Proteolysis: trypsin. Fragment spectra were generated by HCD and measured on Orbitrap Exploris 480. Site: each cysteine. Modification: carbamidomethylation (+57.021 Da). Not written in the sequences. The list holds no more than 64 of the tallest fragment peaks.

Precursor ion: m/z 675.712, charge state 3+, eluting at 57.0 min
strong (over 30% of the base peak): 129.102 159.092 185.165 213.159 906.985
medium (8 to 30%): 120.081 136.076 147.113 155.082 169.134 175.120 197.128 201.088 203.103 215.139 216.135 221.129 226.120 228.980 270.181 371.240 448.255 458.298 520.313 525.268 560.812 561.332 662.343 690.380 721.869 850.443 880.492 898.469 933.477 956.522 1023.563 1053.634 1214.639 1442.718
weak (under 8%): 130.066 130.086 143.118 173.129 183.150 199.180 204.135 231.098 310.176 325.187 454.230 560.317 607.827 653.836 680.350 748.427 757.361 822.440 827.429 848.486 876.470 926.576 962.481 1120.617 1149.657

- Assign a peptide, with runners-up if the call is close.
  IVITRPPLSDGWELTATR
Posterior probability: 0.99
Other contenders: none found

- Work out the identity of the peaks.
  imm. W = 159.092, y1 = 175.120, a2 = 185.165, int(IT-H2O) = 197.128, b2 = 213.159, int(IT) = 215.139, int(ITR) = 371.240, y4 = 448.255, y5 = 561.332, y6 = 690.380, y13++ = 721.869, y15++ = 850.443, y7 = 876.470, y16-NH3++ = 898.469, y16++ = 906.985, y8 = 933.477, y17++ = 956.522, b11 = 1149.657, y13 = 1442.718

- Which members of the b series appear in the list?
  b2 and b11.